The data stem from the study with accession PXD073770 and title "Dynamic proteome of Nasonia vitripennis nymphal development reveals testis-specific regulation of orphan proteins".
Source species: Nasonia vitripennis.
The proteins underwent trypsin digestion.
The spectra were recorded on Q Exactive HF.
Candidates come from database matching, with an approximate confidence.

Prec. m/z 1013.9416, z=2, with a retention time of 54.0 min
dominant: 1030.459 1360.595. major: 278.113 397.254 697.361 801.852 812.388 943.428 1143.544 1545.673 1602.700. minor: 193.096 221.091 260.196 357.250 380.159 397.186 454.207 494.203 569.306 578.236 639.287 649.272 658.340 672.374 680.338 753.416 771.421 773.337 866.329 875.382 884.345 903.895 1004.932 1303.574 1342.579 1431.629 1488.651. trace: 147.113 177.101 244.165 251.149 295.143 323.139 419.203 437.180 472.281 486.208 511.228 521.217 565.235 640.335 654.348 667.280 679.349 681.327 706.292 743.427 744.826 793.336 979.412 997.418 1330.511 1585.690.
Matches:
1) GYGFGGGAGC(+57.02)LSMDQGDHLK (0.99)
Modified residues: carbamidomethylation on C10
Explained intensity: 78%
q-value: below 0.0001
Residues whose order the peaks leave open: G1-Y2, G16-D17
Assignments:
147.113 y1
260.196 y2
397.254 y3
569.306 y5
697.361 y6
812.388 y7
943.428 y8
1030.459 y9
1143.544 y10
1303.574 y11
1360.595 y12
1431.629 y13
1488.651 y14
744.826 y14^2+
1545.673 y15
773.337 y15^2+
1602.700 y16
801.852 y16^2+
875.382 y17^2+
903.895 y18^2+
221.091 b2
278.113 b3
667.280 b8
997.418 b11
1330.511 b14
679.349 y6-H2O
680.338 y6-NH3
1342.579 y12-H2O
793.336 y16-NH3^2+
521.217 b6-H2O
578.236 b7-H2O
649.272 b8-H2O
706.292 b9-H2O
866.329 b10-H2O
979.412 b11-H2O
193.096 a2
639.287 a8
1004.932 prec-H2O^2+
251.149 HL internal